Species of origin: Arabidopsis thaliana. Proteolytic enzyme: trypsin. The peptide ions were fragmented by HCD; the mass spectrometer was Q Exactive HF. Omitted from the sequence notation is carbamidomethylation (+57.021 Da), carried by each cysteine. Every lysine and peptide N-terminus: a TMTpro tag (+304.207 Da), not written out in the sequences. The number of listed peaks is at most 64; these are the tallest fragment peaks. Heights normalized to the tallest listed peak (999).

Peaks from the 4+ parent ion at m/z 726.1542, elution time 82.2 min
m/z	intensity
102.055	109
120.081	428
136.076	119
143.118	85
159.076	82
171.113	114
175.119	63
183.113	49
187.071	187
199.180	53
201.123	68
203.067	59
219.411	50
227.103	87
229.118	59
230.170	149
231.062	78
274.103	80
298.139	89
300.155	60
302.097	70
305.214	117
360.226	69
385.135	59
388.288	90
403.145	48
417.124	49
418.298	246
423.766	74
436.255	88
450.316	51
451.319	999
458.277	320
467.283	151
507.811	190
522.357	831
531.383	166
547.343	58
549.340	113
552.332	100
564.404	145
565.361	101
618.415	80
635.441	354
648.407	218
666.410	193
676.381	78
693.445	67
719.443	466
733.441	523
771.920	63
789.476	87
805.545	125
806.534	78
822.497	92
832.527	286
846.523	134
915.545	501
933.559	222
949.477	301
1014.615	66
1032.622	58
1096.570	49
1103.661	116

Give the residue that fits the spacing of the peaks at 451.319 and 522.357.
Gap: 71.038 | Match: alanine (A) | Residue mass: 71.037

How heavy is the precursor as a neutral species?
Result 2900.588 Da; calc: (m/z − 1.00728) × 4.

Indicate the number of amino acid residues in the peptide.
The peptide has 22 residues.

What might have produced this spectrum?
1) IISDISVAVESGEFDTEGLLAK | 99%

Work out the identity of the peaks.
y1	451.319
y2	522.357
y3	635.441
y5	805.545
b1	418.298
b2	531.383
b3	618.415
b4	733.441
b5	846.523
b6	933.559
b7	1032.622
b8	1103.661
b6-H2O	915.545
b7-H2O	1014.615
int VA-CO	143.118
int GE-CO	159.076
int VA	171.113
int IS-H2O	183.113
int GE	187.071
int IS	201.123
int SD	203.067
int DI	229.118
int ESG	274.103
int AVE	300.155
int ESGE	403.145
Imm-E	102.055
Imm-F	120.081
intact tag	305.214
Likely co-fragmented peptide: IEESADFQMGVTNK, 3+, precursor 726.39. Ions: b2 547.343, y2 565.361, y3 666.410, b3 676.381, y5 822.497, b6 949.477